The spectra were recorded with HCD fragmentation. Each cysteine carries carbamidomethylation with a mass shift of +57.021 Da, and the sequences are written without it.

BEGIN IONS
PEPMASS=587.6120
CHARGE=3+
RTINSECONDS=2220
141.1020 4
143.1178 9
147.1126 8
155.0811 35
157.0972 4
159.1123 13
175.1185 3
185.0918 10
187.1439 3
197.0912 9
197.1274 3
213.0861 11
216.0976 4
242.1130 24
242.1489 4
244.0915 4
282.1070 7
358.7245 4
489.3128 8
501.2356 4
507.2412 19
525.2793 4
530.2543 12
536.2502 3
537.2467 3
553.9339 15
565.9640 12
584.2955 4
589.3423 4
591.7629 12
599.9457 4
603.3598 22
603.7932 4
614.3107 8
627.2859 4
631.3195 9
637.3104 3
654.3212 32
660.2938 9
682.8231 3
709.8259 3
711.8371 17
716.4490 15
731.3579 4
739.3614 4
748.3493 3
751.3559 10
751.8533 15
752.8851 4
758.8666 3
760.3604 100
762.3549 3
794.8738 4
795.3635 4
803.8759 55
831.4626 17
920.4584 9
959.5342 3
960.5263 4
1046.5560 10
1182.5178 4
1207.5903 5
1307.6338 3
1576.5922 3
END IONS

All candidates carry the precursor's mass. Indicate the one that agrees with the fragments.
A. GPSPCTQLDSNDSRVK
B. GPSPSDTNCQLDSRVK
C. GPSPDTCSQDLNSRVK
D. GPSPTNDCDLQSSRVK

C. Match counts for b and y ions: 8 for A, 7 for B, 14 for C and 8 for D.

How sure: secure, 99%
Fragment annotation:
m/z 147.11: y(1)
m/z 155.08: b(2)
m/z 157.10: int PS-CO
m/z 185.09: int PS
m/z 213.09: int PD
m/z 216.10: int SQ
m/z 242.11: b(3)
m/z 244.09: int QD
m/z 358.72: y(6)(2+)
m/z 489.31: y(4)
m/z 507.24: y(13)(3+)
m/z 536.25: y(14)(3+)
m/z 603.36: y(5)
m/z 603.79: y(10)(2+)
m/z 654.32: y(11)(2+)
m/z 711.84: y(12)(2+)
m/z 751.36: y(13)-H2O(2+)
m/z 751.85: y(13)-NH3(2+)
m/z 760.36: y(13)(2+)
m/z 794.87: y(14)-H2O(2+)
m/z 795.36: y(14)-NH3(2+)
m/z 803.88: y(14)(2+)
m/z 831.46: y(7)
m/z 1046.56: y(9)
m/z 1307.63: y(11)